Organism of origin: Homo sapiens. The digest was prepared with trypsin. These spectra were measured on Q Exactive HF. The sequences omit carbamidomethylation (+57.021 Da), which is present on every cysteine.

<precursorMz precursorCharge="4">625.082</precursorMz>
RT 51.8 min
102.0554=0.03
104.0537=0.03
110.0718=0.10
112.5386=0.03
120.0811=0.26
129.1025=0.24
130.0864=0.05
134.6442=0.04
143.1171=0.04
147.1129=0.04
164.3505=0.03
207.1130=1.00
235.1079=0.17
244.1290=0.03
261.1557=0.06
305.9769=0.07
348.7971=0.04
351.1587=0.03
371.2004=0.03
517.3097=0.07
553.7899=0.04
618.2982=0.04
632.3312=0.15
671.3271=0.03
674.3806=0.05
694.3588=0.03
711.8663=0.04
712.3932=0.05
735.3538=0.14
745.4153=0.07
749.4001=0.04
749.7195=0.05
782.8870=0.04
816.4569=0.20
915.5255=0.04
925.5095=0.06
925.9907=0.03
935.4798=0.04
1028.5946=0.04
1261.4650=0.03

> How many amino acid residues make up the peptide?
Number of residues: 22.

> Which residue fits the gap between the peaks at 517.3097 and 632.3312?
The peaks are 115.0215 apart, matching aspartate (D) with residue mass 115.0269.

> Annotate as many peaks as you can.
147.1129 (y1 +K); 261.1557 (y2 +N); 517.3097 (y4 +KQ); 632.3312 (y5 +D); 745.4153 (y6 +L); 816.4569 (y7 +A); 915.5255 (y8 +V); 925.5095 (y16++); 235.1079 (b2 +SF); 671.3271 (b12++); 735.3538 (b13++ +Q); 129.1025 (y1-H2O); 130.0864 (y1-NH3); 244.1290 (y2-NH3); 371.2004 (y3-H2O); 782.8870 (b14-H2O++); 207.1130 (a2); 102.0554 (imm E); 110.0718 (imm H); 120.0811 (imm F)

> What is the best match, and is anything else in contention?
SFENGIGKELHEQLVALDKQNK - 99%

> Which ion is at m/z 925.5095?
Peak at m/z 925.5095, assigned y16++: the last 16 residues (GKELHEQLVALDKQNK), charge 2+.